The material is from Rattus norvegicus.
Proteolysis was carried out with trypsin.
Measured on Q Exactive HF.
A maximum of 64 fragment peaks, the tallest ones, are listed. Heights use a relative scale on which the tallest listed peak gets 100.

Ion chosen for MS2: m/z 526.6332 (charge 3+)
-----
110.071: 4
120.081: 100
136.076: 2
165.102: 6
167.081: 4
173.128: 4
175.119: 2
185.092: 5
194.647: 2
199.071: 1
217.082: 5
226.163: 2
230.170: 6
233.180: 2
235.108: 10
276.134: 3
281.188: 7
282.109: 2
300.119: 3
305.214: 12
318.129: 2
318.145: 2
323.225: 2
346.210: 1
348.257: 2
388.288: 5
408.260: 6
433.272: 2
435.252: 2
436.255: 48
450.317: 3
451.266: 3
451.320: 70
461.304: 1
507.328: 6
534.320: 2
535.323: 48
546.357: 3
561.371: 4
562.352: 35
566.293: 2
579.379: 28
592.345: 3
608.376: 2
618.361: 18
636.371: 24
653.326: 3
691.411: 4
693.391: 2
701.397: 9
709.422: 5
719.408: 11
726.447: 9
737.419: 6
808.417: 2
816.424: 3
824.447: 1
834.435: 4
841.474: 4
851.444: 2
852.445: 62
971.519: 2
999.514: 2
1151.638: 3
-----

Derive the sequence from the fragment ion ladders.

The neutral mass calculated from the precursor m/z 526.6332 and charge 3+ is 1576.878 Da.

y series, C-terminal end first, starting from the mass of water plus a proton (19.018):
y1 451.320: +432.302 = K(+304.21)
y2 579.379: +128.059 = Q
y3 726.447: +147.068 = F
y4 841.474: +115.027 = D
Last y ion to MH+: 736.41 = a gap of unknown composition

b ladder, starting at 1.007 for a proton, read from the N-terminus:
b1 436.255: +435.248 = M with the terminal +304.21
b2 535.323: +99.068 = V
b3 636.371: +101.048 = T
b4 737.419: +101.048 = T
b5 852.445: +115.026 = D
b6 999.514: +147.069 = F
From the final b ion to the whole peptide (MH+ minus water): 560.36 = a gap that could be K(+304.21) + Q

The matched peptide is (+304.21)-MVTTDFQK(+304.21), calculated mass 1576.878 Da.

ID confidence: 99%
Peaks accounted for:
imm(F) 120.081
internal TD-H2O 199.071
internal TD 217.082
y1++ 226.163
internal FQ 276.134
internal TTD-H2O 300.119
tag ion 305.214
internal TTD 318.129
a1 408.260
b1 436.255
y1 451.320
a2 507.328
b2 535.323
y2-H2O 561.371
y2-NH3 562.352
y2 579.379
a3 608.376
b3-H2O 618.361
b3 636.371
y3-NH3 709.422
b4-H2O 719.408
y3 726.447
b4 737.419
y4-NH3 824.447
b5-H2O 834.435
y4 841.474
b5 852.445
a6 971.519
b6 999.514